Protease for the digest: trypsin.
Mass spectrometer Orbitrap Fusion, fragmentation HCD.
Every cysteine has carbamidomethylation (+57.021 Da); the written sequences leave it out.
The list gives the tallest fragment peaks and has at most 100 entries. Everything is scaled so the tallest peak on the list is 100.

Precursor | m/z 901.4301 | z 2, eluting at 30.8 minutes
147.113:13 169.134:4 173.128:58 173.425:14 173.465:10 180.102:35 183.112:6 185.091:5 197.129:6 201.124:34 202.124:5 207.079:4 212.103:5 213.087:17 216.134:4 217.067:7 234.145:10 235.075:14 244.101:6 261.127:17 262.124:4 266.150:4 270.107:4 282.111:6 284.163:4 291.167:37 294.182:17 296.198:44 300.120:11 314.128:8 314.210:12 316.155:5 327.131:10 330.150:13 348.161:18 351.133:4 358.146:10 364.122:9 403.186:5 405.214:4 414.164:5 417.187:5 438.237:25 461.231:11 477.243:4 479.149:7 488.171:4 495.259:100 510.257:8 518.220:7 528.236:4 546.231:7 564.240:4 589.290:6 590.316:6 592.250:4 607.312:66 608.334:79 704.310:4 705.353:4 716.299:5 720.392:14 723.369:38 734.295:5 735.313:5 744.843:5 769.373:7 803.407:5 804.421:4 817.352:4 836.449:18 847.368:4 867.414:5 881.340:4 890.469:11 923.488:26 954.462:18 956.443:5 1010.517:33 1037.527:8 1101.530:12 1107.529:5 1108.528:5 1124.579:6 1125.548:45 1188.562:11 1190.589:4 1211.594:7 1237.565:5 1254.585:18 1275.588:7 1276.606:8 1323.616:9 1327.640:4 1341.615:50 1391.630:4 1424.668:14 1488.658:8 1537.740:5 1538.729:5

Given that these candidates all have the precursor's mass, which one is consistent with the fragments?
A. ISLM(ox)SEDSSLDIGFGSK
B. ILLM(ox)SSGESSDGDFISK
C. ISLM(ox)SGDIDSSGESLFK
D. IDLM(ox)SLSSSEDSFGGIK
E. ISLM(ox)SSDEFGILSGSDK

The answer is A. Totals of matched b and y ions: 17 for A, 2 for B, 8 for C, 3 for D and 8 for E.

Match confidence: 0.99
Ion assignments: 147.113 y1; 234.145 y2; 291.167 y3; 438.237 y4; 495.259 y5; 608.334 y6; 723.369 y7; 836.449 y8; 923.488 y9; 1010.517 y10; 1125.548 y11; 1254.585 y12; 1341.615 y13; 1488.658 y14; 744.843 y14²⁺; 201.124 b2; 314.210 b3; 216.134 y2-H2O; 477.243 y5-H2O; 705.353 y7-H2O; 1107.529 y11-H2O; 1108.528 y11-NH3; 1237.565 y12-NH3; 1323.616 y13-H2O; 1537.740 y15-CH4SO; 183.112 b2-H2O; 296.198 b3-H2O; 173.128 a2; 207.079 int(M(ox)S-CO); 235.075 int(M(ox)S); 261.127 int(LM(ox)); 330.150 int(SLM(ox)-H2O); 348.161 int(SLM(ox)); 403.186 int(DSSL); 479.149 int(M(ox)SED)